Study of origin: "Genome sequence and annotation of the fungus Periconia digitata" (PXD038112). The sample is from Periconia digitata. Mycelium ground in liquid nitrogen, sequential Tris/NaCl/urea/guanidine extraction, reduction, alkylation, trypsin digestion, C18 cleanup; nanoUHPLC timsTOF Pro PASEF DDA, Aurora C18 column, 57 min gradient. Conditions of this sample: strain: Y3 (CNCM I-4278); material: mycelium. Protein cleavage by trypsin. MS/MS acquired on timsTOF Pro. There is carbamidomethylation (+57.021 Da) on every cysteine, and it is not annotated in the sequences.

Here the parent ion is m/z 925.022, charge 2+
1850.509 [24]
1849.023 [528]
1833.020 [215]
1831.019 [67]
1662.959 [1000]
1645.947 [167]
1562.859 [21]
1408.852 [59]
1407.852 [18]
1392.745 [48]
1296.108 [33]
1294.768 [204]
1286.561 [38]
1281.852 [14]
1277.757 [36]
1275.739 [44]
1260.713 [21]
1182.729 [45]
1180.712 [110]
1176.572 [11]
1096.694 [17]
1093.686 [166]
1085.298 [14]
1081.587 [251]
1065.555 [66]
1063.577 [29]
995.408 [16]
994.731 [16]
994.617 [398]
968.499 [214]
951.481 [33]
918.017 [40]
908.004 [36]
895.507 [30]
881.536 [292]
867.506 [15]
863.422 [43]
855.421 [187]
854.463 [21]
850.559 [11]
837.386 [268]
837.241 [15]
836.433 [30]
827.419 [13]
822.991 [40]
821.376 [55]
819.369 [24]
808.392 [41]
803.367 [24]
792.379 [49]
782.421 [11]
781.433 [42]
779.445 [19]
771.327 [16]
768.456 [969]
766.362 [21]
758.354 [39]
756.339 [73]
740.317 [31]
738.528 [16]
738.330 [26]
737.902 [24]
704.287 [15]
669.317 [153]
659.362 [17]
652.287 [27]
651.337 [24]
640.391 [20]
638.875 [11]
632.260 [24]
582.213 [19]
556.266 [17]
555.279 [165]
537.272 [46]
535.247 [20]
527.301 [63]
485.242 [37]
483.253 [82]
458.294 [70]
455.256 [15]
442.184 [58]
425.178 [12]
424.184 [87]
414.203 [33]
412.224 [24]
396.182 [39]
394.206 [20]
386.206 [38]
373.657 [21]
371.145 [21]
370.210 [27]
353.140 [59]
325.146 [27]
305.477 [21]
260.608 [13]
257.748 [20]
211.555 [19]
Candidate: DAPSALNSVIIPNVTLPK
Confidence in the match: 0.99
Modifications: none | Chemical formula: C83H141N21O26 | Monoisotopic mass: 1848.0357 Da | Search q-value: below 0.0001 | Organism: Periconia digitata | Residues whose order the peaks leave open: P3-A5, P12-V14, T15-K18
Peak labels:
458.294  y4
768.456  y7
881.536  y8
994.617  y9
1093.686  y10
1180.712  y11
1294.768  y12
1407.852  y13
1662.959  y16
867.506  y17²⁺
442.184  b5
555.279  b6
669.317  b7
756.339  b8
855.421  b9
968.499  b10
1081.587  b11
1277.757  y12-NH3
638.875  y12-H2O²⁺
1645.947  y16-NH3
822.991  y16-H2O²⁺
353.140  b4-H2O
424.184  b5-H2O
537.272  b6-H2O
652.287  b7-NH3
738.330  b8-H2O
951.481  b10-NH3
1063.577  b11-H2O
827.419  a9
1849.023  precursor
483.253  internal PSALN